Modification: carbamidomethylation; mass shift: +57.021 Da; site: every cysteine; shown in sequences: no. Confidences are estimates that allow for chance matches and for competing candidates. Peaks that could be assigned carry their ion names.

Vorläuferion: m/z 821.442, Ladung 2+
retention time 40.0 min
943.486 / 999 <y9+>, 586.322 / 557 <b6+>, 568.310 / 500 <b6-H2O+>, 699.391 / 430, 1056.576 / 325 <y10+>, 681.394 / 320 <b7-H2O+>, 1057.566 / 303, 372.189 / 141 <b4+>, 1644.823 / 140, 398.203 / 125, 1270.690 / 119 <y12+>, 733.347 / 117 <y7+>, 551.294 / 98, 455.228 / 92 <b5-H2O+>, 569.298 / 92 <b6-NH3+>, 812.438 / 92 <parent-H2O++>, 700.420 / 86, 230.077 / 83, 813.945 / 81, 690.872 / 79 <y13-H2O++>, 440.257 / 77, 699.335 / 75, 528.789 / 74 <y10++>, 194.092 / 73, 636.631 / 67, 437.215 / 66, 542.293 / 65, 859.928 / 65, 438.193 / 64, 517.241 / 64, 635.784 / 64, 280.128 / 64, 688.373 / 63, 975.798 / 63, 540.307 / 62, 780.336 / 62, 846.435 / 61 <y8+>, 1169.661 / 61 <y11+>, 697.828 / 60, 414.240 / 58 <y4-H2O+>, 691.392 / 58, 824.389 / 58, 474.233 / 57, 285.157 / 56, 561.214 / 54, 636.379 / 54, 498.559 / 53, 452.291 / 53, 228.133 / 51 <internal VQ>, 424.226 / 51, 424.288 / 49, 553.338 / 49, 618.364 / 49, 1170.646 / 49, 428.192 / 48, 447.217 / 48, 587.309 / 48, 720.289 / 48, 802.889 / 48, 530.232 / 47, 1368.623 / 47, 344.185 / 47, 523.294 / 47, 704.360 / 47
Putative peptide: GSVQTIIPLGEN[+0.9840]GSLR
Probability correct: 0.80
Observed mass: 1640.869 Da

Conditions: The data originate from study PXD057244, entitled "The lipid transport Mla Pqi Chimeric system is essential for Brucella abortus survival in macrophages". Organism of origin: Brucella abortus. The sample: material: cell lysate; extract: Strep-tag affinity pull-down of MpcA (MagStrep XT beads). The digest was prepared with trypsin. The mass spectrometer used for acquisition was timsTOF Pro.